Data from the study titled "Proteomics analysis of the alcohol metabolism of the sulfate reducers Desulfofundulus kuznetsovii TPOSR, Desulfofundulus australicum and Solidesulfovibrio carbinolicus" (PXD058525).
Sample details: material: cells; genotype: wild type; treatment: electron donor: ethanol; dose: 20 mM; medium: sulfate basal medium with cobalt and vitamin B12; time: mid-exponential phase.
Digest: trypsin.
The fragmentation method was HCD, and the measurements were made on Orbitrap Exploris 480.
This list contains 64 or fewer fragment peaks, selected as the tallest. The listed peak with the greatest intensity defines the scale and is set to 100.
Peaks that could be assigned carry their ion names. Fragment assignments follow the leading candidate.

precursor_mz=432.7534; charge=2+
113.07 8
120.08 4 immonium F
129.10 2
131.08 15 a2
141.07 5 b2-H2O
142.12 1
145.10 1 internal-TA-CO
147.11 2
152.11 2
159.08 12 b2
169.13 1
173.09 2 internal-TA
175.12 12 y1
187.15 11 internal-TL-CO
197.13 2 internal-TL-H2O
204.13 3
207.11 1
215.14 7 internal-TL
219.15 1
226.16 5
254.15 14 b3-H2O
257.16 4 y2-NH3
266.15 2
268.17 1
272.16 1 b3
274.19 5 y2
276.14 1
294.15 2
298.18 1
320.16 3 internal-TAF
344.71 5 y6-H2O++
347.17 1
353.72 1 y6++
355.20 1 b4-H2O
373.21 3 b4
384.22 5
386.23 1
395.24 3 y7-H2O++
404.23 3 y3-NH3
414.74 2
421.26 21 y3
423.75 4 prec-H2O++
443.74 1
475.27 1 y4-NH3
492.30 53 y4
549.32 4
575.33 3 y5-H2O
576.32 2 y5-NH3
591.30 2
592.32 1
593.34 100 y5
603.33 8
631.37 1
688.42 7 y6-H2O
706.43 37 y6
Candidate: GTLTAFVR
Certainty: 99%
Modifications: none
Elemental formula: C39H65N11O11
Monoisotopic mass: 863.4865 Da
Matched intensity: 85%
Backbone bonds with an ion: 6 of 7
Protein: Phenylalanine--tRNA ligase alpha subunit (pheS, A0A4P6HMY0)
Residues: 229-236
Order taken from the database: G1-T2